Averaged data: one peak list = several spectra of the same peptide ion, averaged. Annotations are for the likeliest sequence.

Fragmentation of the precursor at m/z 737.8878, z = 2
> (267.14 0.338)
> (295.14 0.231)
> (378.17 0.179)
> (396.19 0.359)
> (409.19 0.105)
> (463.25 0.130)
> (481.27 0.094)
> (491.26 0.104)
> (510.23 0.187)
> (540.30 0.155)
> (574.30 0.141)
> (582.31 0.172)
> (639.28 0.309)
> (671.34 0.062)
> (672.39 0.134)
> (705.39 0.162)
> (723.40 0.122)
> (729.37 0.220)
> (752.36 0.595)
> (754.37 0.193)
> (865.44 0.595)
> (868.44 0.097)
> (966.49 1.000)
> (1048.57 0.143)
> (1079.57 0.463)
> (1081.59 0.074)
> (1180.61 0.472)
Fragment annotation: 966.49 -> y8 | 752.36 -> y6 | 865.44 -> y7 | 1180.61 -> y10 | 1079.57 -> y9 | 396.19 -> b3 | 267.14 -> a2 | 639.28 -> y5 | 295.14 -> b2 | 729.37 -> p-NH3++ | 510.23 -> y4 | 378.17 -> b3-H2O | 705.39 -> b6-H2O | 463.25 -> int FTLT | 723.40 -> b6 | 409.19 -> y3 | 491.26 -> b4-H2O
Ranking:
#1 FFTLTLLETMMK	99%
Explained intensity: 81%; Residues the ladder does not order: M10-K12

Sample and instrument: In terms of species, the sample is from Zea mays. Acquired with CID fragmentation.